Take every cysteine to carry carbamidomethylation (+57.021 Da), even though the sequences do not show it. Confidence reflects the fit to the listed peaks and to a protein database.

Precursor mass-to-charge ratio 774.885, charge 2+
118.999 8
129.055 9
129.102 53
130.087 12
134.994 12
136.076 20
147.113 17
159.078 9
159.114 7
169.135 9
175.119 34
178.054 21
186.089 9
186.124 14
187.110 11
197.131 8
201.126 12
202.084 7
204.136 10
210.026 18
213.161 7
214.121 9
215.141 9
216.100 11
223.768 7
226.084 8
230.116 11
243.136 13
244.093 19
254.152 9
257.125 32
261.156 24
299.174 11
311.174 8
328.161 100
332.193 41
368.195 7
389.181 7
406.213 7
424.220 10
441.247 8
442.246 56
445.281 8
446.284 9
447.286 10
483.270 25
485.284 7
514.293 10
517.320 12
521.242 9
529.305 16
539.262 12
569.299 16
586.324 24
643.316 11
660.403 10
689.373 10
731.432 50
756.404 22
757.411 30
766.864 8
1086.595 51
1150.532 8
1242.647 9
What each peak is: no assignments
Candidate peptides: no confident match

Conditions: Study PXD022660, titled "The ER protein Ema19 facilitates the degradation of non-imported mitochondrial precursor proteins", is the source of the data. Species listed for the study: Chlamydomonas reinhardtii and Saccharomyces cerevisiae. Sample conditions: material: cell lysate; medium: full medium with 2% glucose; extract: GFP-Trap co-immunoprecipitation, on-bead tryptic digest. Digestion enzyme: trypsin. The experiment used Q Exactive HF as its mass spectrometer. Charge deconvolution was applied to those fragments whose charge was readable.